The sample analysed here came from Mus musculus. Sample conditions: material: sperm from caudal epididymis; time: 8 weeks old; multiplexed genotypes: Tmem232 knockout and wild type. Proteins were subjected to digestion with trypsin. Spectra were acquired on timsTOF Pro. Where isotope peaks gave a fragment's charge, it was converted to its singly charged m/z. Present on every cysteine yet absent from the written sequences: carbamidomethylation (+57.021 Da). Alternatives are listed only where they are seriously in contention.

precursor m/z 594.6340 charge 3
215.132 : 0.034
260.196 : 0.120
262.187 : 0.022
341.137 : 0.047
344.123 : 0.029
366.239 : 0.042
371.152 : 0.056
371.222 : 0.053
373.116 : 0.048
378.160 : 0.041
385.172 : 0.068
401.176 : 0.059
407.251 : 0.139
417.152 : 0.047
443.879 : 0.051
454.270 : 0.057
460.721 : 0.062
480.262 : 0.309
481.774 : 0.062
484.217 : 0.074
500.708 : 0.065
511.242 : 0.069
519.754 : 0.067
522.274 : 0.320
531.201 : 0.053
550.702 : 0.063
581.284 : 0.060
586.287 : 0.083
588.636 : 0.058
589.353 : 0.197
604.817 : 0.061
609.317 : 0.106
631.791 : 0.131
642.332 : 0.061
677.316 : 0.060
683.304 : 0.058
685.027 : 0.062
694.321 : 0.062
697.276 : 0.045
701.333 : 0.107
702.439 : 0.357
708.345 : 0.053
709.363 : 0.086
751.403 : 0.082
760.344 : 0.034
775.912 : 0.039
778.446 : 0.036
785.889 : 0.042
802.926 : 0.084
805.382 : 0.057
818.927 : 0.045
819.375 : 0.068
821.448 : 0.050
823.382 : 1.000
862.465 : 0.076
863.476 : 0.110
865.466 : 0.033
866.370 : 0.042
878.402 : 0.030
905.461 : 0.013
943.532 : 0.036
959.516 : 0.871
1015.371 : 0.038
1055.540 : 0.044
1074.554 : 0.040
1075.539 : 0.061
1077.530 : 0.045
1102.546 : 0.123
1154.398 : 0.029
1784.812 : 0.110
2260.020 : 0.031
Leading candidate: RIHDWDPCLSLELK
Match confidence: 0.99
PTMs: only the fixed ones; Backbone bonds with an ion: 8 of 13; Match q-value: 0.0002; Measured neutral mass: 1780.880 Da; Residues whose order the peaks leave open: R1-H3, S10-E12, L13-K14
Assignments:
y2+: 260.196
y3-H2O+: 371.222
int DPC: 373.116
b3+: 407.251
b7++: 460.721
y8++: 480.262
b4+: 522.274
precursor-H2O+++: 588.636
y5+: 589.353
b10-H2O++: 631.791
y6+: 702.439
b5+: 708.345
b6-H2O+: 805.382
b6+: 823.382
y7+: 862.465
y8+: 959.516
y9+: 1074.554